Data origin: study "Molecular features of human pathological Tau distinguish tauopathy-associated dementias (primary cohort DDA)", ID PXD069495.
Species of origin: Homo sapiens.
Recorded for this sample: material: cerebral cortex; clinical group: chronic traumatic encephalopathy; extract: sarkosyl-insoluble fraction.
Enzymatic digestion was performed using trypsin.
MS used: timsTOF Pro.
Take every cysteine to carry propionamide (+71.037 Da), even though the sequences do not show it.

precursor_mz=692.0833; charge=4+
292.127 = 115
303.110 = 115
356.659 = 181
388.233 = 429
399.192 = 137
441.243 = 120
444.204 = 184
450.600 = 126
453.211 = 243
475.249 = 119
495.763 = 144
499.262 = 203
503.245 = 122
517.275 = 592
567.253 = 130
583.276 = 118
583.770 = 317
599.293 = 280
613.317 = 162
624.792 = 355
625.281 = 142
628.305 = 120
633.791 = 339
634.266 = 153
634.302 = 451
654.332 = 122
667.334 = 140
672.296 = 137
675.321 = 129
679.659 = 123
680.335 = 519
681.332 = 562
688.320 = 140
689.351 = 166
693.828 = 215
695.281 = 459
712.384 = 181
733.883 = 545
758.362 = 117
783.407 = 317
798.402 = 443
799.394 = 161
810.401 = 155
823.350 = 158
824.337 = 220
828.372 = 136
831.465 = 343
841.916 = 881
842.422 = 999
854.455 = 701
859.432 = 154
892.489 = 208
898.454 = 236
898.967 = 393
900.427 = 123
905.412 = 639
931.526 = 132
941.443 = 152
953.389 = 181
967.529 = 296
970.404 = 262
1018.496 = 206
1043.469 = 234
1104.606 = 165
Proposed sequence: YQTQCQFLSEGYAAHLAALEASHR
How sure: confident
Next best: -
Modified residues: only the fixed ones; Chemical formula: C121H181N35O38S; Precursor mass error: +0.5 ppm; Cleavages seen: 13 of 23; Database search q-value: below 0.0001; Organism: Homo sapiens; Order not shown by the fragments: Y1-Q2, T3-C5, G11-A14, E20-R24
What each peak is:
ion	m/z
y5	599.293
y6	712.384
y7	783.407
y8	854.455
y9	967.529
y10	1104.606
y14^2+	733.883
y15^2+	798.402
y16^2+	841.916
y17^2+	898.454
b2	292.127
b5	695.281
b6	823.350
b7	970.404
b7-NH3	953.389
y16^2+ isotope	842.422